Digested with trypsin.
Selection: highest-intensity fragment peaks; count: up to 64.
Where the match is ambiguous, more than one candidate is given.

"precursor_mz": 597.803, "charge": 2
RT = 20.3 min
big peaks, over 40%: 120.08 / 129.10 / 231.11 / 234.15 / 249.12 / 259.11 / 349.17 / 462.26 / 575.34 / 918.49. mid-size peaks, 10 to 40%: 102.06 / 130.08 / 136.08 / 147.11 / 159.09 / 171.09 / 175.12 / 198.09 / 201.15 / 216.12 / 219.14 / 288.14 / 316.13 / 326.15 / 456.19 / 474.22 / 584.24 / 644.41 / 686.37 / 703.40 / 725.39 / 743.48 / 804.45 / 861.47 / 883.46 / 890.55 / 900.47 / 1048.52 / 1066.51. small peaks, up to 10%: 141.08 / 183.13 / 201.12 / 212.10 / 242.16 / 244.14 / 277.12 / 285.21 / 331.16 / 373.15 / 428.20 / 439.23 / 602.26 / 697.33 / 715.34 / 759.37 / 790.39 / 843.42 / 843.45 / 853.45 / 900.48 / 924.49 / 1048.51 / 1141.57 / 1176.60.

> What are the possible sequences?
EFGGTQIIN[Deamidated]SK - 0.99

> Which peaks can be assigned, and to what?
m/z 102.06: a1
m/z 120.08: F immonium
m/z 234.15: y2
m/z 249.12: a2
m/z 259.11: b2-18
m/z 277.12: b2
m/z 316.13: b3-18
m/z 331.16: y3-18
m/z 349.17: y3
m/z 373.15: b4-18
m/z 462.26: y4
m/z 575.34: y5
m/z 602.26: b6-18
m/z 686.37: y6-17
m/z 703.40: y6
m/z 715.34: b7-18
m/z 804.45: y7
m/z 861.47: y8
m/z 900.48: y9-18
m/z 918.49: y9